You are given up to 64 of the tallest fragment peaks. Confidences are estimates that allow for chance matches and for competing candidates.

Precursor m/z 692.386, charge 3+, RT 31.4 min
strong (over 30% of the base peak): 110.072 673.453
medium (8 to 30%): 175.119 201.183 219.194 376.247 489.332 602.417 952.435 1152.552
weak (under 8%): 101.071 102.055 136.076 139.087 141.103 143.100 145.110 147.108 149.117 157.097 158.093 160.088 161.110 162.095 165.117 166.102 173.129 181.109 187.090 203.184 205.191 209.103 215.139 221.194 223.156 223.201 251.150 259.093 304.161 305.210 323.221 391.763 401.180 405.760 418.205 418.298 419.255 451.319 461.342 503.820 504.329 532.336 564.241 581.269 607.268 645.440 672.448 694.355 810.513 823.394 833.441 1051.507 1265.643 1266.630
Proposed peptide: [+304.2054]-AIIAHLTVEEIYQDR
Assignment confidence: 99%
Mods: an iTRAQ 8-plex tag on the N-terminus
Molecular formula: C86[13C]7H151N24[15N]O28
Matched intensity: 72%
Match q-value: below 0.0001
Fragment ions: 175.119 y1, 418.205 y3, 581.269 y4, 694.355 y5, 823.394 y6, 952.435 y7, 1051.507 y8, 1152.552 y9, 1265.643 y10, 376.247 b1, 489.332 b2, 602.417 b3, 673.453 b4, 810.513 b5, 405.760 b5^2+, 158.093 y1-NH3, 401.180 y3-NH3, 564.241 y4-NH3, 503.820 b7-H2O^2+, 461.342 a2, 181.109 internal AH-CO, 209.103 internal AH, 215.139 internal LT, 223.156 internal HL-CO, 251.150 internal HL, 259.093 internal EE, 101.071 Q immonium, 102.055 E immonium, 110.072 H immonium, 136.076 Y immonium, 305.210 cleaved tag

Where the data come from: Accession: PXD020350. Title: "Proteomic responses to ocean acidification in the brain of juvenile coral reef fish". Sampled organism(s): Acanthochromis polyacanthus. Sample conditions: material: whole brain; time: juvenile, 5 weeks old; extract: protein, tryptic peptides, SCX fractionated; mixed channels: control and elevated CO2 (short-term, long-term, inter-generational) for sensitive and tolerant parental phenotypes. Proteins were proteolysed with trypsin. The mass spectrometer was Q Exactive HF.